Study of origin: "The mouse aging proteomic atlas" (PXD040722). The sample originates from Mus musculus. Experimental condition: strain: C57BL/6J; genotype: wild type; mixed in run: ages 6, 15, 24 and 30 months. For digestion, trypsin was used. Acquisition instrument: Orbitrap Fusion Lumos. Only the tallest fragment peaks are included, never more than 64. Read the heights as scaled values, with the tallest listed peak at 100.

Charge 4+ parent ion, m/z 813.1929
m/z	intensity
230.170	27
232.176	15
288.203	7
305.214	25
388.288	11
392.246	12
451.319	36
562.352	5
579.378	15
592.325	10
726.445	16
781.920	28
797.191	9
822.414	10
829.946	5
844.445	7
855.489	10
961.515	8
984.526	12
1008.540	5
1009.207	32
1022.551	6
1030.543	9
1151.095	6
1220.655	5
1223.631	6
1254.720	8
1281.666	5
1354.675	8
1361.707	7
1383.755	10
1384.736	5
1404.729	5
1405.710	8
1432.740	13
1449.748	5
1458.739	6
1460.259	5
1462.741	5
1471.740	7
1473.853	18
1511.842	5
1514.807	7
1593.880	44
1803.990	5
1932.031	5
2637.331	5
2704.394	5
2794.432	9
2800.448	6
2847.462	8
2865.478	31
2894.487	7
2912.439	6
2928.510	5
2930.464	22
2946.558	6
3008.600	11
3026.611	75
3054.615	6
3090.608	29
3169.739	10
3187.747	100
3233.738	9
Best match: [+304.2071]-SAETEK[+304.2071]EMATM[+15.9949]K[+304.2071]EEFQK[+304.2071] (leaning); or [+304.2071]-SAETEK[+304.2071]EM[+15.9949]ATMK[+304.2071]EEFQK[+304.2071] (doubtful)
Too few site-determining ions to place the modification firmly.
Observed mass: 3248.742 Da
Marked peaks, taking the likeliest candidate: 451.319 [y(1)] | 579.378 [y(2)] | 726.445 [y(3)] | 855.489 [y(4)] | 984.526 [y(5)] | 392.246 [b(1)] | 592.325 [b(3)] | 822.414 [b(5)] | 1254.720 [b(6)] | 1383.755 [b(7)] | 1514.807 [b(8)] | 562.352 [y(2)-NH3] | 1932.031 [y(11)-CH4SO] | 797.191 [parent-CH4SO^4] | 305.214 [tag ion]